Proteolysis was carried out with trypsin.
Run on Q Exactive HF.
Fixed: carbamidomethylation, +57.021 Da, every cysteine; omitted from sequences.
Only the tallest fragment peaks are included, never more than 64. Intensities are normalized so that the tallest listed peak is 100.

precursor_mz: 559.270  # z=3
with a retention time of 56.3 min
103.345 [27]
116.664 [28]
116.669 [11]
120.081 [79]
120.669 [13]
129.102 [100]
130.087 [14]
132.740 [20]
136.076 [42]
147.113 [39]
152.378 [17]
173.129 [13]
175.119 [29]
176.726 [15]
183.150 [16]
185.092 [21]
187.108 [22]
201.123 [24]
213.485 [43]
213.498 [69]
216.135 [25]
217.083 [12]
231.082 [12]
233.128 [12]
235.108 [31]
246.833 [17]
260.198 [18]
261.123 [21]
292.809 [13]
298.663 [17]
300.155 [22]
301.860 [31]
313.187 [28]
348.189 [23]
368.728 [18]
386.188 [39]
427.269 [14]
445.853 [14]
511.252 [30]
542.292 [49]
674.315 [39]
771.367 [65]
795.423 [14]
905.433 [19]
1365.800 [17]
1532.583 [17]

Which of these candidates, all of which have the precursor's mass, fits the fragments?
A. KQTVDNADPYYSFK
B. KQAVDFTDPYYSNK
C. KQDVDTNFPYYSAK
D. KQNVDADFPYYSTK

B, namely KQAVDFTDPYYSNK.

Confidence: 99%
Ions assigned: [(120.081, "b2-H2O++"), (129.102, "y1-H2O"), (130.087, "y1-NH3"), (136.076, "Imm-Y"), (147.113, "y1"), (348.189, "y3"), (386.188, "y6++"), (427.269, "b4"), (511.252, "y4"), (542.292, "b5"), (674.315, "y5"), (771.367, "y6"), (905.433, "b8")]